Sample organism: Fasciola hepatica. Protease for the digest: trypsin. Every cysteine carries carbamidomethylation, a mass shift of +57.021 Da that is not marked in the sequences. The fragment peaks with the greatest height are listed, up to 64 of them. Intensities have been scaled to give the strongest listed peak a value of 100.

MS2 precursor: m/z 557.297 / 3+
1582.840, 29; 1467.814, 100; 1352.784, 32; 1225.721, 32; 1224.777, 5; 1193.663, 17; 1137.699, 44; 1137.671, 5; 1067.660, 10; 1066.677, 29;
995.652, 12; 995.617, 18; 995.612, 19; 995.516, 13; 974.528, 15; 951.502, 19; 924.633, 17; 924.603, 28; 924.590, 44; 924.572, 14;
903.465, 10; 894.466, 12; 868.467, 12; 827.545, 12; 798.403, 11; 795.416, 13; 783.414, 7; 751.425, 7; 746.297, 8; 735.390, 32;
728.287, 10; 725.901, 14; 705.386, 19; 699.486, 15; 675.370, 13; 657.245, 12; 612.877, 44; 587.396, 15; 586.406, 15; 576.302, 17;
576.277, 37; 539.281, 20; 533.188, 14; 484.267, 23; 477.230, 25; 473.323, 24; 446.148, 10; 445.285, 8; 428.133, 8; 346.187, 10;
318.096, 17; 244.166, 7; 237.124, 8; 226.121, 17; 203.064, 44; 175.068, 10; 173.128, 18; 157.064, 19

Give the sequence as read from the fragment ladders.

Precursor m/z = 557.297, charge = 3+, neutral mass = 1668.869 Da.

y series | from C-terminus | start H2O + H+ (19.018):
y2 244.166: +225.148 = a gap that fits K + P (order open)
y? 699.486: +455.320 = a gap (residues unknown)
y? 827.545: +128.059 = Q
y? 924.590: +97.045 = P
y? 995.617: +71.027 = A
y? 1137.699: +142.082 = perhaps A + A
y? 1352.784: +215.085 = a gap that fits N + T, or Q + S (order open)
y? 1467.814: +115.030 = D
y? 1582.840: +115.026 = D
Delta mass, final y ion to intact peptide (MH+): 87.04 = S

From a start of one proton (1.007), the b ions read from the N-terminal end:
b2 203.064: +202.057 = a gap that fits D + S (order open)
b3 318.096: +115.032 = D
b4 446.148: +128.052 = Q
b5 533.188: +87.040 = S
b? 746.297: +213.109 = a gap that fits G + R, or N + V (order open)

The steps fix SDDQS<gap 142.082>APQ<gap 455.320><gap 225.148>, where a mass stands for residues that they leave open.

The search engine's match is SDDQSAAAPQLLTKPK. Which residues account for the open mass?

142.082 Da is AA, whose residues add up to 142.074.
455.320 Da is LLTK, whose residues add up to 455.311.
225.148 Da is PK, whose residues add up to 225.148.
Whole peptide: calculated 1668.868 Da, measured 1668.869.

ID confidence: 99%
Fragment ions: 244.17: y2; 699.49: y6; 827.55: y7; 924.59: y8; 995.62: y9; 1066.68: y10; 1137.70: y11; 612.88: y12++; 1352.78: y13; 1467.81: y14; 1582.84: y15; 203.06: b2; 318.10: b3; 446.15: b4; 533.19: b5; 746.30: b8; 725.90: y14-NH3++; 783.41: y15-NH3++; 428.13: b4-H2O; 657.25: b7-H2O; 728.29: b8-H2O; 175.07: a2; 226.12: int. PQ